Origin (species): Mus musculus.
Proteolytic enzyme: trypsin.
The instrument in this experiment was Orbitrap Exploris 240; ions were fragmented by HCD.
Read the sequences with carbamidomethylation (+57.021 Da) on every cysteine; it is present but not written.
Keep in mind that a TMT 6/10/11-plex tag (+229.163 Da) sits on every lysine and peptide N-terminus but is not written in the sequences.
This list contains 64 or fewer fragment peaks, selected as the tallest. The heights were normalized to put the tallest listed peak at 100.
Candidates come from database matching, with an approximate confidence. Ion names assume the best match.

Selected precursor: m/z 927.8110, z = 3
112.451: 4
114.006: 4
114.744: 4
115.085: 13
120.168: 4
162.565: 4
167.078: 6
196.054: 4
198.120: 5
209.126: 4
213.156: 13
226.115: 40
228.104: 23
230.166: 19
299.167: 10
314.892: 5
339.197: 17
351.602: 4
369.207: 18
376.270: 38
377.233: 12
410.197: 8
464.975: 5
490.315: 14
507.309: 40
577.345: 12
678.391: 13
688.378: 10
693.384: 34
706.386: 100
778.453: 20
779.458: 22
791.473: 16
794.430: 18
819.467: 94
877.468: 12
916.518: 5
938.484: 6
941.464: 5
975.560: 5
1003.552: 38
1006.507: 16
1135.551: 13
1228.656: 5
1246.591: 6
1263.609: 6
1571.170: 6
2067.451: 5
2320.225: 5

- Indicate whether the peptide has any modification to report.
  Yes: oxidation on M15.

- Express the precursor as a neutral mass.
  Applying (m/z − 1.00728) × 3 yields 2780.411 Da.

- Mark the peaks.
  {"int PQ-CO": 198.120, "int PQ": 226.115, "cleaved tag": 230.166, "int PQL": 339.197, "y1": 376.270, "b1": 377.233, "int PSPQ": 410.197, "b2": 490.315, "y2": 507.309, "b3": 577.345, "a4": 678.391, "b4-H2O": 688.378, "y3": 693.384, "b4": 706.386, "a5": 791.473, "y4": 794.430, "b5": 819.467, "y5-CH4SO": 877.468, "b6": 916.518, "y5": 941.464, "a7": 975.560, "b7": 1003.552, "y6-CH4SO": 1006.507, "y7-CH4SO": 1135.551, "b9": 1228.656, "y8-CH4SO": 1263.609}

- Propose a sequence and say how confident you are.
  FLSEIPSPQLLQEEM[+15.9949]TWMK
Estimated confidence: secure, 99%

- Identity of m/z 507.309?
  The ion y2 gives the peak at m/z 507.309; it corresponds to the last 2 residues (MK), charge 1+.

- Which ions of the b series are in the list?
  b1, b2, b3, b4, b5, b6, b7 and b9.

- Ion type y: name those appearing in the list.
  y1, y2, y3, y4 and y5.

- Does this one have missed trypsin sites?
  The peptide contains none.